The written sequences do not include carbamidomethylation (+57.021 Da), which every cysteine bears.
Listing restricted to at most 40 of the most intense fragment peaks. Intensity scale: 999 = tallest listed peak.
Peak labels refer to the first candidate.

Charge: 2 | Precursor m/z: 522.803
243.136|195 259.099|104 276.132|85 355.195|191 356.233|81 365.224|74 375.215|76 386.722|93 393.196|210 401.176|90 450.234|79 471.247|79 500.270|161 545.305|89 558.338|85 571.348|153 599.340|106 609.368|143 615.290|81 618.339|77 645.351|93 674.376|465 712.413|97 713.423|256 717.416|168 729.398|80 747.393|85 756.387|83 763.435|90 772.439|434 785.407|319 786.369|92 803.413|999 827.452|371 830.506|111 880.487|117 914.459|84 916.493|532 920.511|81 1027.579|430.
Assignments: y7 = 803.413 | y8 = 916.493 | y6 = 674.376 | b7 = 827.452 | y7-H2O = 785.407 | LE internal = 243.136 | b4 = 500.270 | a5 = 571.348 | b8-H2O = 880.487 | b5 = 599.340 | b6 = 712.413 | y8-NH3++ = 450.234 | LEEV internal = 471.247
Rank 1: KLEEVLDAK - 0.99
Mods: none
Calculated mass: 1043.5863 Da
Intensity explained: 51%
Bond coverage: 7 of 8
Observed mass: 1043.591 Da
Order not shown by the fragments: A8-K9

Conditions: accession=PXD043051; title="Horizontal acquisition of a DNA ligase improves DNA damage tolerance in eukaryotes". Sample species: Adineta vaga. Recorded for this sample: material: whole animal soluble protein extract. Proteins were proteolysed with trypsin. The measurements were made on timsTOF Pro.